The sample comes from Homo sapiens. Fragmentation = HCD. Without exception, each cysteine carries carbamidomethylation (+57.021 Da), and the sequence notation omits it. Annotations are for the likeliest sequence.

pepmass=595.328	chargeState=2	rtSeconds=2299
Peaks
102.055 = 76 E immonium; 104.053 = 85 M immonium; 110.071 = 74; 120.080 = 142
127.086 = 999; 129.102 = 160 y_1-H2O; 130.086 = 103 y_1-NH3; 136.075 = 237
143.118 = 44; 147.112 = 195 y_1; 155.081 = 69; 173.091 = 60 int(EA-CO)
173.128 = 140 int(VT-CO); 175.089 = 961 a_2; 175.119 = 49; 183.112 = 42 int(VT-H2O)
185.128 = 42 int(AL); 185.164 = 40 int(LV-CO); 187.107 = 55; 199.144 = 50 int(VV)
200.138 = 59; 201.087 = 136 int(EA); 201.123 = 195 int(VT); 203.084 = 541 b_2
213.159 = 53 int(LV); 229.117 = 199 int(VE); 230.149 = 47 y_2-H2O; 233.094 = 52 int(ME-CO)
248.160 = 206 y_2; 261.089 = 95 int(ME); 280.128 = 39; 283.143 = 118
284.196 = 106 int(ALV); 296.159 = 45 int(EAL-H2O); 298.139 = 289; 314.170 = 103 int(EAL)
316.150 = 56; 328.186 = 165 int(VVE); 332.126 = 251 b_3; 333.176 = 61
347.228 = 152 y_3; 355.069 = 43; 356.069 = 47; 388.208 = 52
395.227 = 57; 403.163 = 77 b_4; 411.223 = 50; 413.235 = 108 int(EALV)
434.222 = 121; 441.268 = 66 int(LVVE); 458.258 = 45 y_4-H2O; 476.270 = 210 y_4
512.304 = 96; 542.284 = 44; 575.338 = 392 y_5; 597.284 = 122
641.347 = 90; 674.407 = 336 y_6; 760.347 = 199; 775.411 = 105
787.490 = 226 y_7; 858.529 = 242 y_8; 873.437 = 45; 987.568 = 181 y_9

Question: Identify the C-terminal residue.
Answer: It is lysine (K).

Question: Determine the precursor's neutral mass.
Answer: The m/z less the proton mass (1.00728), all multiplied by 2, is 1188.641 Da.

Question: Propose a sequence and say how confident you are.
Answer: AMEALVVEVTK - very strong, 99%

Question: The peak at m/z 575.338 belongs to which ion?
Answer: Ion y_5 is the peak at m/z 575.338: the last 5 residues (VEVTK), charge 1+.